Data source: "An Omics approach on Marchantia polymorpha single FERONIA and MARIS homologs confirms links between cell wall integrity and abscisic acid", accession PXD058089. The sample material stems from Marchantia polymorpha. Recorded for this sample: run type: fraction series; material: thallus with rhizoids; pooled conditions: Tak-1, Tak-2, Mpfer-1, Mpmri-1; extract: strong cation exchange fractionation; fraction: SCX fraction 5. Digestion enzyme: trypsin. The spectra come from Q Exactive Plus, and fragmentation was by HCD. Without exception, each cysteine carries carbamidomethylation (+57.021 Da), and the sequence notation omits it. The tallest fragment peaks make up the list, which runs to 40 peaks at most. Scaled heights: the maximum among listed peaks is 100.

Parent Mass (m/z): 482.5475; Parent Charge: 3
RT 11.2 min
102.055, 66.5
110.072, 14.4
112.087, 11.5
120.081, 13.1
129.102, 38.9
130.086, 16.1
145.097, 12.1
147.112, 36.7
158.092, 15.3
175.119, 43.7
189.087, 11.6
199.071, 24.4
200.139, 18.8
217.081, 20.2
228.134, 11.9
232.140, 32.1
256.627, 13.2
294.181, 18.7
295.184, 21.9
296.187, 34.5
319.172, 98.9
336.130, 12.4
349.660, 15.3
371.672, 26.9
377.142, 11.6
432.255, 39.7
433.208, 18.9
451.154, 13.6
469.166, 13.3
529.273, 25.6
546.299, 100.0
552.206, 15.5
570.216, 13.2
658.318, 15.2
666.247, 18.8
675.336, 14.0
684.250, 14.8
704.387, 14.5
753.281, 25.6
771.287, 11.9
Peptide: ESHDTNSENLSGR, 99%
Modified residues: none; Formula: C55H88N20O26; Theoretical neutral mass: 1444.6179 Da; Mass error: +1.9 ppm; Backbone bonds with an ion: 10 of 12; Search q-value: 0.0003; Species: Marchantia polymorpha
Peaks accounted for:
102.055, 66.5 <a1>
110.072, 14.4 <Imm-H>
112.087, 11.5 <Imm-R-NH3>
120.081, 13.1 <none>
129.102, 38.9 <none>
130.086, 16.1 <none>
145.097, 12.1 <none>
147.112, 36.7 <none>
158.092, 15.3 <y1-NH3>
175.119, 43.7 <y1>
189.087, 11.6 <a2>
199.071, 24.4 <b2-H2O>
200.139, 18.8 <internal NL-CO>
217.081, 20.2 <b2>
228.134, 11.9 <internal NL>
232.140, 32.1 <y2>
256.627, 13.2 <none>
294.181, 18.7 <none>
295.184, 21.9 <none>
296.187, 34.5 <none>
319.172, 98.9 <y3>
336.130, 12.4 <b3-H2O>
349.660, 15.3 <none>
371.672, 26.9 <none>
377.142, 11.6 <b7-H2O++>
432.255, 39.7 <y4>
433.208, 18.9 <none>
451.154, 13.6 <b4-H2O>
469.166, 13.3 <b4>
529.273, 25.6 <y5-NH3>
546.299, 100.0 <y5>
552.206, 15.5 <b5-H2O>
570.216, 13.2 <b5>
658.318, 15.2 <y6-NH3>
666.247, 18.8 <b6-H2O>
675.336, 14.0 <y6>
684.250, 14.8 <b6>
704.387, 14.5 <none>
753.281, 25.6 <b7-H2O>
771.287, 11.9 <b7>